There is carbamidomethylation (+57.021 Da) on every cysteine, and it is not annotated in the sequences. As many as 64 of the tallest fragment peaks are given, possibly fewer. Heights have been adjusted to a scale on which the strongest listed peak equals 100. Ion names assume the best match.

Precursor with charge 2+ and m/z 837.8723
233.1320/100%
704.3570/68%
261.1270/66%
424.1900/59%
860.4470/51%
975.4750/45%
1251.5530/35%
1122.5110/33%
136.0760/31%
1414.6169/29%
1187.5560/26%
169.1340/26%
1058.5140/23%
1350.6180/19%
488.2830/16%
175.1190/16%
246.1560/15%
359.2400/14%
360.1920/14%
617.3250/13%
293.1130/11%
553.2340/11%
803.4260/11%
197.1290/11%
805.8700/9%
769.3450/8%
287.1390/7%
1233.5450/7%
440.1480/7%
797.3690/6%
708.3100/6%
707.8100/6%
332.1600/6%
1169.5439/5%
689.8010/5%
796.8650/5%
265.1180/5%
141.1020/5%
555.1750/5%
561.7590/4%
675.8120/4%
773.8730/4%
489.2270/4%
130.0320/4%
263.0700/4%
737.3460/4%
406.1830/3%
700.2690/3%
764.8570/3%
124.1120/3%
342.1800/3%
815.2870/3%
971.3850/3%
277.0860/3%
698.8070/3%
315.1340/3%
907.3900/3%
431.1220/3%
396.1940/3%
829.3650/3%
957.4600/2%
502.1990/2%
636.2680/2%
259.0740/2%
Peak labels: 136.08 (Imm-Y), 175.12 (y1), 197.13 (b2-CH4SO), 233.13 (a2), 246.16 (y2), 259.07 (int(EM(+15.99)-H2O)), 261.13 (b2), 263.07 (int(M(+15.99)D)), 265.12 (int(YE-CO)), 277.09 (int(EM(+15.99))), 293.11 (int(YE)), 359.24 (y3), 360.19 (b3-CH4SO), 396.19 (a3), 406.18 (b3-H2O), 424.19 (b3), 440.15 (int(YEM(+15.99))), 488.28 (y4), 553.23 (b4), 555.18 (int(YEM(+15.99)D)), 561.76 (y10++), 617.33 (y5), 636.27 (b5-CH4SO), 675.81 (y12-CH4SO++), 698.81 (y12-H2O++), 700.27 (b5), 704.36 (y6), 707.81 (y12++), 708.31 (y12++ isotope), 803.43 (y7), 805.87 (prec-CH4SO++), 829.37 (prec-NH3++), 860.45 (y8), 907.39 (b8-CH4SO), 957.46 (y9-H2O), 971.39 (b8), 975.48 (y9), 1058.51 (y10-CH4SO), 1122.51 (y10), 1187.56 (y11-CH4SO), 1233.55 (y11-H2O), 1251.55 (y11), 1350.62 (y12-CH4SO), 1414.62 (y12)
Proposed peptides:
  M(+15.99)LYEM(+15.99)DGVSEELAR (high)
PTMs: oxidation on M1 and oxidation on M5; Formula: C69H111N17O27S2; Monoisotopic mass: 1673.7277 Da; Mass error: +1.4 ppm; Explained intensity: 88%; Backbone bonds with an ion: 12 of 13; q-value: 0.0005; Source protein: Large ribosomal subunit protein uL16 (rplP, Q2SU34); Organism: Burkholderia thailandensis; Precursor neutral mass: 1673.730 Da; Residues whose order the peaks leave open: M1-L2

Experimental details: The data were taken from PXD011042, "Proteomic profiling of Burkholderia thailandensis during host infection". Species in the dataset: Homo sapiens and Burkholderia thailandensis. The sample: extract: total lysate (input); fraction: gel band 9. Cleavage enzyme: trypsin. The mass spectrometer used for acquisition was Q Exactive.